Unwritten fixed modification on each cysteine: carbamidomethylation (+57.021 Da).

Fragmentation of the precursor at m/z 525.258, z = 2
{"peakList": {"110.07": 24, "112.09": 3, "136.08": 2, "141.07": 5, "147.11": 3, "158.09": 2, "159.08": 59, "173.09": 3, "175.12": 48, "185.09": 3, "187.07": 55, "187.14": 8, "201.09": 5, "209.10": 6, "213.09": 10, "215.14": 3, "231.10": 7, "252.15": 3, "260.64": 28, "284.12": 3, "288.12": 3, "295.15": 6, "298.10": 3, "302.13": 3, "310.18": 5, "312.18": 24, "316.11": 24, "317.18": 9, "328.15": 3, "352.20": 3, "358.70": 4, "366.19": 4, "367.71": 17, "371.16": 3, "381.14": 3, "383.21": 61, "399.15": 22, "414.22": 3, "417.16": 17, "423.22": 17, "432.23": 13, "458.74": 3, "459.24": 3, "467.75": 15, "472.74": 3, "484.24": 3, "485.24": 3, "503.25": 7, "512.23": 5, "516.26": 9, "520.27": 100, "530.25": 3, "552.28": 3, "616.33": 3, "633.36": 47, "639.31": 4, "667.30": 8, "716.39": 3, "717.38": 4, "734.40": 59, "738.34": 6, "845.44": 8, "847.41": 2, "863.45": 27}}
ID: DAETLHAHR, 99%
Mods: none; Molecular formula: C43H68N16O15; Share of listed intensity explained: 95%; Backbone bonds with an ion: 8 of 8; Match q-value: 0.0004; Measured neutral mass: 1048.501 Da; Residues the ladder does not order: none
Annotation:
- imm(H), 110.07
- imm(R-NH3), 112.09
- y1-NH3+, 158.09
- a2+, 159.08
- int(AE-CO), 173.09
- y1+, 175.12
- b2+, 187.07
- int(TL-CO), 187.14
- int(AE), 201.09
- int(HA), 209.10
- int(ET-H2O), 213.09
- int(TL), 215.14
- int(ET), 231.10
- y4++, 260.64
- int(AET-H2O), 284.12
- a3+, 288.12
- y2-NH3+, 295.15
- b3-H2O+, 298.10
- int(AET), 302.13
- y2+, 312.18
- b3+, 316.11
- y5++, 317.18
- int(TLH), 352.20
- y6-H2O++, 358.70
- y3-NH3+, 366.19
- y6++, 367.71
- y3+, 383.21
- b4-H2O+, 399.15
- b4+, 417.16
- y7-H2O++, 423.22
- y7++, 432.23
- y8-H2O++, 458.74
- y8-H2O++ isotope, 459.24
- y8++, 467.75
- y4-NH3+, 503.25
- b5-H2O+, 512.23
- precursor-H2O++, 516.26
- y4+, 520.27
- b5+, 530.25
- y5-NH3+, 616.33
- y5+, 633.36
- a6+, 639.31
- b6+, 667.30
- y6-H2O+, 716.39
- y6-NH3+, 717.38
- y6+, 734.40
- b7+, 738.34
- y7-H2O+, 845.44
- y7+, 863.45

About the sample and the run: Proteins were digested with trypsin. Setup: Orbitrap Exploris 480, HCD.